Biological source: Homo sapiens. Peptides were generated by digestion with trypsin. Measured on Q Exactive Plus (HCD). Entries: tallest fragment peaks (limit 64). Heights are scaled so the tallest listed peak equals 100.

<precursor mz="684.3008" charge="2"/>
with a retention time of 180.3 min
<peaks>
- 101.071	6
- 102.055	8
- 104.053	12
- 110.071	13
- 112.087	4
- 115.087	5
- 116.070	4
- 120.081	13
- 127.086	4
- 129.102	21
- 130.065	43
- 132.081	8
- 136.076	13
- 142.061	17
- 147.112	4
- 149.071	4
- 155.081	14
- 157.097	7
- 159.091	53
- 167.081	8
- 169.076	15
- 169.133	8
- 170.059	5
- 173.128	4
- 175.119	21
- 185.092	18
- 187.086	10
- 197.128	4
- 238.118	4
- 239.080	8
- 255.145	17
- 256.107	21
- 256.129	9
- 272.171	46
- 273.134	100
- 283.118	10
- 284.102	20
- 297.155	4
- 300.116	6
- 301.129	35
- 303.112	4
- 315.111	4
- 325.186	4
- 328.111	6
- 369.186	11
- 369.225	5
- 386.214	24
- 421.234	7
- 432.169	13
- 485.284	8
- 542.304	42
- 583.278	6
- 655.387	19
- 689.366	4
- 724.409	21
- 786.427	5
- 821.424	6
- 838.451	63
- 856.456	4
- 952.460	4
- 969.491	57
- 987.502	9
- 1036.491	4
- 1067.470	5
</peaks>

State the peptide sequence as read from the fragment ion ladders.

In neutral form, the 2+ precursor at m/z 684.3008 has a mass of 1366.587 Da.

From the C-terminus, the y series, with water plus one proton (19.018) as its origin:
y1 175.119: +156.101 = R
y2 272.171: +97.052 = P
y3 386.214: +114.043 = N
y4 485.284: +99.070 = V
y5 542.304: +57.020 = G
y6 655.387: +113.083 = L/I
y 1067.470: +412.083 = an unassigned stretch
Mass difference, last y ion to MH+: 300.12 = a gap, perhaps H + Y, or N + W

From the N-terminus, the b series, with one proton (1.007) as its origin:
b2 301.129: +300.122 = a gap, perhaps H + Y, or N + W
b3 432.169: +131.040 = M

The complement of y 655.387 lies 281.05 from b 432.169: an unassigned stretch

From these steps alone: <300.122>M<281.05>LGVNPR. L = Leu or Ile.

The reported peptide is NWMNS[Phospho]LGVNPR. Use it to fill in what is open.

300.122: NW, 300.122 by calculation
281.05: NS[Phospho], 281.041 by calculation
Peptide mass: 1366.585 Da (calculated).

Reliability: confident, 99%
Ions assigned:
mz,ion
273.134,a2+
838.451,y8-H3PO4+
969.491,y9-H3PO4+
159.091,immonium W
272.171,y2+
542.304,y5+
301.129,b2+
386.214,y3+
175.119,y1+
724.409,y7-H3PO4+
129.102,int GV-CO
284.102,b2-NH3+
655.387,y6+
255.145,y2-NH3+
432.169,b3+
104.053,immonium M
369.186,y3-NH3+
283.118,b2-H2O+
485.284,y4+
157.097,int GV
1067.470,y9+
112.087,immonium R-NH3